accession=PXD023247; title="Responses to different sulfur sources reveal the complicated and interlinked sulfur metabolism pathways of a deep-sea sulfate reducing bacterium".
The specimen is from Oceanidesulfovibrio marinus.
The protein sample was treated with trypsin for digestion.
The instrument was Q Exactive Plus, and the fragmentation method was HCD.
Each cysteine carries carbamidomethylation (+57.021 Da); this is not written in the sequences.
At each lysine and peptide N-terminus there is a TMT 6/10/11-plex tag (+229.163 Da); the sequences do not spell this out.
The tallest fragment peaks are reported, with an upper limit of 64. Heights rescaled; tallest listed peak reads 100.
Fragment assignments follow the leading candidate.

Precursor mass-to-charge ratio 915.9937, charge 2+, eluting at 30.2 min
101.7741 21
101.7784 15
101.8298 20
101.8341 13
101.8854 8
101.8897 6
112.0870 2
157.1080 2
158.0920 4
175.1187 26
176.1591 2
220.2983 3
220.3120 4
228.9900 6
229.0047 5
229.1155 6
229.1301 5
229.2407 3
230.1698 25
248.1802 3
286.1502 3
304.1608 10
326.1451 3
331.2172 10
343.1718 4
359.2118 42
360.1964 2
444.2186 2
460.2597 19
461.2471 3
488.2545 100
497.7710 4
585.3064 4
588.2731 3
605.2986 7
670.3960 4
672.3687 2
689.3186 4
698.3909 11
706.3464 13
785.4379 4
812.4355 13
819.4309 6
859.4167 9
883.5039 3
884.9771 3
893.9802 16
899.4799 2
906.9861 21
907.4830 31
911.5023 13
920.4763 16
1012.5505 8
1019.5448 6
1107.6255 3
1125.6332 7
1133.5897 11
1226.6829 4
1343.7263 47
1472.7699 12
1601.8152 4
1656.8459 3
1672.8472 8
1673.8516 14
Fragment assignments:
- 175.1187: y(1) +R
- 360.1964: y(3) +GQ
- 461.2471: y(4) +T
- 605.2986: y(6) +GS
- 706.3464: y(7) +T
- 819.4309: y(8) +I
- 920.4763: y(9) +T
- 1019.5448: y(10) +V
- 1133.5897: y(11) +N
- 1343.7263: y(13) +PI
- 672.3687: y(13)^2
- 1472.7699: y(14) +E
- 359.2118: b(1) +E
- 488.2545: b(2) +E
- 585.3064: b(3) +P
- 698.3909: b(4) +I
- 812.4355: b(5) +N
- 911.5023: b(6) +V
- 1012.5505: b(7) +T
- 1125.6332: b(8) +I
- 1226.6829: b(9) +T
- 157.1080: y(1)-18
- 158.0920: y(1)-17
- 286.1502: y(2)-17
- 343.1718: y(3)-17
- 444.2186: y(4)-17
- 588.2731: y(6)-17
- 689.3186: y(7)-17
- 1107.6255: b(8)-18
- 331.2172: a(1)
- 460.2597: a(2)
- 670.3960: a(4)
- 883.5039: a(6)
- 906.9861: parent-18^2
- 907.4830: parent-17^2
- 112.0870: immonium R-17
- 230.1698: tag ion
Assignment: EEPINVTITGSTGQR, 99%
Modifications: only the fixed ones
Chemical formula: C74[13C]4H132N21[15N]O28
Monoisotopic mass: 1829.9686 Da
Intensity explained: 71%
Bonds covered: 12 of 14
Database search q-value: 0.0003